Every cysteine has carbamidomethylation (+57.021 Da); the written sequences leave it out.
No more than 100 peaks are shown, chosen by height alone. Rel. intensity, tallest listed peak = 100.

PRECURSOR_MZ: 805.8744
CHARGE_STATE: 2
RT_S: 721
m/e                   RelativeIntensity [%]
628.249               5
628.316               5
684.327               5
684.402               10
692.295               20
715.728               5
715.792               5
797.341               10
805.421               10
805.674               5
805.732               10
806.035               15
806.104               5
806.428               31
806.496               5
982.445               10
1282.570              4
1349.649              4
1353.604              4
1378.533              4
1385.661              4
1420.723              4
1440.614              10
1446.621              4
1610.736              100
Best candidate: VASAHYGLGNYEDSK
Probability correct: 90%
Mods: none
Molecular formula: C70H103N19O25
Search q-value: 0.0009
Neutral mass: 1609.734 Da
Stretches of unproven order: V1-A2, H5-Y6, G7-K15
Peak identities: y9 at 982.445, y11 at 1282.570, y12 at 1353.604, y13 at 1440.614, b14-H2O at 1446.621, p at 1610.736

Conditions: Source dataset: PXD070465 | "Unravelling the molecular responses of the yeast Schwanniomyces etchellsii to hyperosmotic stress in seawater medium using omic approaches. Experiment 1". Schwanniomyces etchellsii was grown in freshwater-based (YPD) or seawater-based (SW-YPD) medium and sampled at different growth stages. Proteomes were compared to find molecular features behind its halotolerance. The sample: organism: Schwanniomyces etchellsii; strain: CECT 11406; material: yeast cells. Digestion was done with trypsin. The measurements were made on TripleTOF 6600+.